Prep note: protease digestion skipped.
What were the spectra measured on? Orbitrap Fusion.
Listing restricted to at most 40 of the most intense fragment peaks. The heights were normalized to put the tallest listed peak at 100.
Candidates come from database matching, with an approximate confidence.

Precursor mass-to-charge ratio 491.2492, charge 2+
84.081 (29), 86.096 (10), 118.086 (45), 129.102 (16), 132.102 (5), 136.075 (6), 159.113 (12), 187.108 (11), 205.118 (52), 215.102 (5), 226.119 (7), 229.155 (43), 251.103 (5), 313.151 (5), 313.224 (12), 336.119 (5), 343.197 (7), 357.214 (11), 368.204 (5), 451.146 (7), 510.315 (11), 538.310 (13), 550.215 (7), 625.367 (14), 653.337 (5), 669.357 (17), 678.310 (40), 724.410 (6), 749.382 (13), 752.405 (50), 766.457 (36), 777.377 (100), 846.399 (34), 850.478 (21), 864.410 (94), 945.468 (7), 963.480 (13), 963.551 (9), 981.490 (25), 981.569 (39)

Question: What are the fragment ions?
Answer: 777.377 = b(7), 864.410 = b(8), 205.118 = y(2), 118.086 = y(1), 678.310 = b(6), 846.399 = b(8)-H2O, 84.081 = imm(K-NH3), 981.490 = precursor, 749.382 = a(7), 187.108 = y(2)-H2O, 343.197 = b(3), 451.146 = int(DYGD), 136.075 = imm(Y), 336.119 = int(DYG), 215.102 = int(VD)

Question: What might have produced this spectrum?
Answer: KVDYGDVSV (near certain)
Another precursor seems to contribute: KIAPNTPQL/2 at m/z 491.29, with 132.102 = y(1), 313.224 = b(3), 357.214 = y(3), 625.367 = b(6), 669.357 = y(6), 850.478 = b(8)